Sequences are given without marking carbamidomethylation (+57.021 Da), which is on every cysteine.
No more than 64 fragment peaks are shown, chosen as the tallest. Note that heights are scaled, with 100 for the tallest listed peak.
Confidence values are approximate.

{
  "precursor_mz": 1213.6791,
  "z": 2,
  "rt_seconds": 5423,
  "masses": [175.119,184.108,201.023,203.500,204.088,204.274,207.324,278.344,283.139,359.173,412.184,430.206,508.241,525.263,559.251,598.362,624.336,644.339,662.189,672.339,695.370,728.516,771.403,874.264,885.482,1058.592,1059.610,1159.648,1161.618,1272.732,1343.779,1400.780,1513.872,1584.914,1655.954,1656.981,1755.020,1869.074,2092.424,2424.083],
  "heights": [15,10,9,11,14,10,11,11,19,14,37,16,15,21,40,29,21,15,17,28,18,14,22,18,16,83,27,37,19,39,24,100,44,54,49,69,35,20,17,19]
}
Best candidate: FPNAELVAALGALTPVYTPLNVR
P(correct): 0.99
Mods: none
Elemental formula: C113H180N28O31
Measured neutral mass: 2425.344 Da
Peaks accounted for: 1400.780: y13 | 1058.592: y9 | 1584.914: y15 | 1655.954: y16 | 1513.872: y14 | 559.251: b5 | 1272.732: y11 | 412.184: int PNAE | 1159.648: y10 | 1755.020: y17 | 598.362: y5 | 672.339: b6 | 1343.779: y12 | 771.403: b7 | 525.263: int PNAEL | 624.336: int PNAELV | 283.139: int PNA | 430.206: b4 | 644.339: a6 | 175.119: y1 | 359.173: b3

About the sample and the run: The digest was prepared with trypsin. The experiment used HCD for fragmentation.